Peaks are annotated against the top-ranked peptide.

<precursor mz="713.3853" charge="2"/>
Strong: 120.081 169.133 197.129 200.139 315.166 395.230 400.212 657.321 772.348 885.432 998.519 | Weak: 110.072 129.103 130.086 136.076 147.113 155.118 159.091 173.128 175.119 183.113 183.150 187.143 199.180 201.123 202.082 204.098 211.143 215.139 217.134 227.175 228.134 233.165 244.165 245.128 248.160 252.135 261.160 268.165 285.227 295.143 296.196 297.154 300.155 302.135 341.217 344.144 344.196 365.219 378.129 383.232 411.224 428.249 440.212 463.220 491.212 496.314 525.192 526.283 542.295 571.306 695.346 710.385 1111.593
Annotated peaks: 147.113 is y1 +K, 248.160 is y2 +T, 395.230 is y3 +F, 542.295 is y4 +F, 657.321 is y5 +D, 772.348 is y6 +D, 885.432 is y7 +L, 998.519 is y8 +L, 1111.593 is y9 +L, 201.123 is b2 +LS, 315.166 is b3 +N, 428.249 is b4 +L, 129.103 is y1-H2O, 130.086 is y1-NH3, 183.113 is b2-H2O, 297.154 is b3-H2O, 411.224 is b4-NH3, 173.128 is a2, 199.180 is internal LL-CO, 200.139 is internal NL-CO, 202.082 is internal SN, 227.175 is internal LL, 228.134 is internal NL, 295.143 is internal FF, 341.217 is internal NLL, 344.144 is internal LDD, 378.129 is internal DDF, 491.212 is internal LDDF, 120.081 is immonium F
Matches:
1. LSNLLLDDFFTK [0.99]
Modified residues: none
Intensity explained: 66%
Cleavages seen: 10 of 11
From protein: 6-phosphogluconate dehydrogenase, decarboxylating (552712, A0A7M7GZD5)
Position in protein: 385-396
Observed mass: 1424.756 Da

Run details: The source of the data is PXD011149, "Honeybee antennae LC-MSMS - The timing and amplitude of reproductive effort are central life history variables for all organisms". Biological source: Apis mellifera. Proteins were cut into peptides with trypsin. Instrument of acquisition: Q Exactive.